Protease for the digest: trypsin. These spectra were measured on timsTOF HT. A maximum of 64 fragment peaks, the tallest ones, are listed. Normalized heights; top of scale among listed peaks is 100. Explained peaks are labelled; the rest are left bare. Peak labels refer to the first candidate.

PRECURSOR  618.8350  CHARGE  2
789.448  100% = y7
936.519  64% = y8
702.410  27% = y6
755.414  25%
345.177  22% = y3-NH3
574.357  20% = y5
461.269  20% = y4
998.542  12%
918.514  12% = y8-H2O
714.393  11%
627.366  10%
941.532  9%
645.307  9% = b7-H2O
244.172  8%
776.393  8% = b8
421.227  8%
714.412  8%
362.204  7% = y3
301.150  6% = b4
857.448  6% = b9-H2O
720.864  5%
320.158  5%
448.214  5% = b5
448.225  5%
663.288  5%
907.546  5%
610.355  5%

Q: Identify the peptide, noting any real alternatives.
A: GGSVFSQLVQSK (confidence 99%)

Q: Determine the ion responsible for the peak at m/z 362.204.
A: Ion: y3. m/z: 362.204. Corresponds to the last 3 residues (QSK), charge 1+.

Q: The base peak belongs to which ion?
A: The signal at m/z 789.448 is annotated y7: the last 7 residues (SQLVQSK), charge 1+.

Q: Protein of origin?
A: Capsid and scaffold protein (A0A6M4B771, Pseudomonas phage), residues 333 to 344.